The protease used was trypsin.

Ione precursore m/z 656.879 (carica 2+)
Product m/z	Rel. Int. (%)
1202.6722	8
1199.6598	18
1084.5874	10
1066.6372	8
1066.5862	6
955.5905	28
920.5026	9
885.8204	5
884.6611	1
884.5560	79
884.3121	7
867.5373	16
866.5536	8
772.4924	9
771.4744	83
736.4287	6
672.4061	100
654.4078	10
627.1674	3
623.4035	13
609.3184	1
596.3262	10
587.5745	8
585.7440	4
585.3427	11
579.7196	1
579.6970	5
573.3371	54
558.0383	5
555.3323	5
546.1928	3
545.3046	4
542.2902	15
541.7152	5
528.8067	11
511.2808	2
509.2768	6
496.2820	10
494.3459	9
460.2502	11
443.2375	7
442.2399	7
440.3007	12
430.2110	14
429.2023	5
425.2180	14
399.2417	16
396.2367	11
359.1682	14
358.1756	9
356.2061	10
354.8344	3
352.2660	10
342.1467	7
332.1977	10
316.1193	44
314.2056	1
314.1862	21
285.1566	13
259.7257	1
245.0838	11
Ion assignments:
332.1977,y3
460.2502,y4
573.3371,y5
672.4061,y6
771.4744,y7
884.5560,y8
955.5905,y9
1199.6598,y11
429.2023,b4
542.2902,b5
442.2399,y4-H2O
867.5373,y8-NH3
1066.6372,y10-H2O
Matches:
  IDEALVVLQNAK 99%
Modified residues: none | Elemental formula: C58H101N15O19 | Monoisotopic mass: 1311.7398 Da | Matched intensity: 51% | Bonds covered: 8 of 11 | Protein's organism: Plasmodium berghei | Observed mass: 1311.743 Da | Stretches of unproven order: D2-E3, N10-K12